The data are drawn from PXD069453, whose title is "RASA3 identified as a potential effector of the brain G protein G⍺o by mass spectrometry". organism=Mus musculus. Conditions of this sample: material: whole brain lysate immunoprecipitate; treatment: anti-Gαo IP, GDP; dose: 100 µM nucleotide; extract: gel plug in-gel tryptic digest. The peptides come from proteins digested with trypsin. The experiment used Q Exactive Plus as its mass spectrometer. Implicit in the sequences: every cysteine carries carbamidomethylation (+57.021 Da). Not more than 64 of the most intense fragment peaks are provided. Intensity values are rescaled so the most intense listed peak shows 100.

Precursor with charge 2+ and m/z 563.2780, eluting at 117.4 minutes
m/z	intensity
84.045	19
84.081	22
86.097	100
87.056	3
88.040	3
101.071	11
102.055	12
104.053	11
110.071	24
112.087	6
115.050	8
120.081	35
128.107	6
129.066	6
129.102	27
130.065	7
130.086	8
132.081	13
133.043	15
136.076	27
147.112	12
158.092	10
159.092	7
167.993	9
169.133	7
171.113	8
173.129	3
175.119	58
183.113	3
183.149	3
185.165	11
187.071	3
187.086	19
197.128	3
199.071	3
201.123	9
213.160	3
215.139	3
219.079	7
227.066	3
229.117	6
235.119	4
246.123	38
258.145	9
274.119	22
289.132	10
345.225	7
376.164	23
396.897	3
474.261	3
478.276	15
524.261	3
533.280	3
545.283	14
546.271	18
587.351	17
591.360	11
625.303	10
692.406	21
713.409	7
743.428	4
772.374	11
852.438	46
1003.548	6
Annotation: 86.097 L/I immonium, 112.087 R-NH3 immonium, 120.081 F immonium, 133.043 C(cam) immonium, 158.092 y1-NH3, 159.092 W immonium, 171.113 LG internal, 175.119 y1, 197.128 TL-H2O internal, 215.139 TL internal, 246.123 a2, 274.119 b2, 478.276 y4, 591.360 y5, 692.406 y6, 852.438 y7
Putative peptide: SWCTLGFVR
Conf.: 99%
PTMs: only the fixed ones
Elemental formula: C51H76N14O13S
Calculated mass: 1124.5437 Da
Error: -2.0 ppm
Intensity explained: 46%
Cleavages seen: 5 of 8